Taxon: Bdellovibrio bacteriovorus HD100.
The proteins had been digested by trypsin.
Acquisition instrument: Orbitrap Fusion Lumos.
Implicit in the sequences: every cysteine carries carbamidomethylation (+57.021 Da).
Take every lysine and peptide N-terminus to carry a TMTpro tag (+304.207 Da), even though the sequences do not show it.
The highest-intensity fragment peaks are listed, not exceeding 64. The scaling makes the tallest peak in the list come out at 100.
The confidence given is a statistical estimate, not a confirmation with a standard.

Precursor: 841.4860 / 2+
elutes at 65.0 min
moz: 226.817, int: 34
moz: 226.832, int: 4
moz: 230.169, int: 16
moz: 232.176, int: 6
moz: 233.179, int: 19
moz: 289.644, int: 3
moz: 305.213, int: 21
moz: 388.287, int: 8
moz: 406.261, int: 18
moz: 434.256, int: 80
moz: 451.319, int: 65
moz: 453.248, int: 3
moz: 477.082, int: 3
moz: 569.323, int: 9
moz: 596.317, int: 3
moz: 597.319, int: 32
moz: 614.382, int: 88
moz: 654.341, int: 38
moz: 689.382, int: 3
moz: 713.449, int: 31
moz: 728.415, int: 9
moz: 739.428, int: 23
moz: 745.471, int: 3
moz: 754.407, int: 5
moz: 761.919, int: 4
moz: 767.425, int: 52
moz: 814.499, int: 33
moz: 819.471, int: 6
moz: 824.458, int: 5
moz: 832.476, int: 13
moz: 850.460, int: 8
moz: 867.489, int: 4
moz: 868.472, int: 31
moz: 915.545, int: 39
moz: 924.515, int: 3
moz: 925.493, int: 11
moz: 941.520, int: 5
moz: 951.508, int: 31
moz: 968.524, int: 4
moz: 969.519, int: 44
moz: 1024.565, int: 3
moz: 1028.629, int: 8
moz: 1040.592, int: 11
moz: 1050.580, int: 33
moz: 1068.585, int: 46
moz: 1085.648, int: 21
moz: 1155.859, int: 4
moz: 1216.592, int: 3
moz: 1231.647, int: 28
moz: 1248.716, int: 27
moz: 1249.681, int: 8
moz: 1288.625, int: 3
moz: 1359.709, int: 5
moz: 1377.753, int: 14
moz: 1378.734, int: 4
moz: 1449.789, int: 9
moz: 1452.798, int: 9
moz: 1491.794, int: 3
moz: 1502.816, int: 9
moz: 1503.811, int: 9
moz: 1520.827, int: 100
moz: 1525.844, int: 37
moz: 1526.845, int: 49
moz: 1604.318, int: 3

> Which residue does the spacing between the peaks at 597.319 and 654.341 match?
For a gap of 57.022, the match is glycine (G), with residue mass 57.021.

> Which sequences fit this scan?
{"EYGLTTVYK": "very strong"}

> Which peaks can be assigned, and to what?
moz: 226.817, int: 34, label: unknown
moz: 226.832, int: 4, label: unknown
moz: 230.169, int: 16, label: unknown
moz: 232.176, int: 6, label: unknown
moz: 233.179, int: 19, label: unknown
moz: 289.644, int: 3, label: unknown
moz: 305.213, int: 21, label: tag ion
moz: 388.287, int: 8, label: unknown
moz: 406.261, int: 18, label: a1
moz: 434.256, int: 80, label: b1
moz: 451.319, int: 65, label: y1
moz: 453.248, int: 3, label: unknown
moz: 477.082, int: 3, label: unknown
moz: 569.323, int: 9, label: a2
moz: 596.317, int: 3, label: unknown
moz: 597.319, int: 32, label: b2
moz: 614.382, int: 88, label: y2
moz: 654.341, int: 38, label: b3
moz: 689.382, int: 3, label: unknown
moz: 713.449, int: 31, label: y3
moz: 728.415, int: 9, label: unknown
moz: 739.428, int: 23, label: a4
moz: 745.471, int: 3, label: unknown
moz: 754.407, int: 5, label: unknown
moz: 761.919, int: 4, label: unknown
moz: 767.425, int: 52, label: b4
moz: 814.499, int: 33, label: y4
moz: 819.471, int: 6, label: unknown
moz: 824.458, int: 5, label: unknown
moz: 832.476, int: 13, label: prec-H2O^2
moz: 850.460, int: 8, label: b5-H2O
moz: 867.489, int: 4, label: unknown
moz: 868.472, int: 31, label: b5
moz: 915.545, int: 39, label: y5
moz: 924.515, int: 3, label: unknown
moz: 925.493, int: 11, label: unknown
moz: 941.520, int: 5, label: a6
moz: 951.508, int: 31, label: b6-H2O
moz: 968.524, int: 4, label: unknown
moz: 969.519, int: 44, label: b6
moz: 1024.565, int: 3, label: unknown
moz: 1028.629, int: 8, label: y6
moz: 1040.592, int: 11, label: a7
moz: 1050.580, int: 33, label: b7-H2O
moz: 1068.585, int: 46, label: b7
moz: 1085.648, int: 21, label: y7
moz: 1155.859, int: 4, label: unknown
moz: 1216.592, int: 3, label: unknown
moz: 1231.647, int: 28, label: b8
moz: 1248.716, int: 27, label: y8
moz: 1249.681, int: 8, label: unknown
moz: 1288.625, int: 3, label: unknown
moz: 1359.709, int: 5, label: unknown
moz: 1377.753, int: 14, label: unknown
moz: 1378.734, int: 4, label: unknown
moz: 1449.789, int: 9, label: unknown
moz: 1452.798, int: 9, label: unknown
moz: 1491.794, int: 3, label: unknown
moz: 1502.816, int: 9, label: unknown
moz: 1503.811, int: 9, label: unknown
moz: 1520.827, int: 100, label: unknown
moz: 1525.844, int: 37, label: unknown
moz: 1526.845, int: 49, label: unknown
moz: 1604.318, int: 3, label: unknown

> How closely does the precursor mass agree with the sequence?
m/z calculated: 841.4865. Resulting error: -0.5 ppm.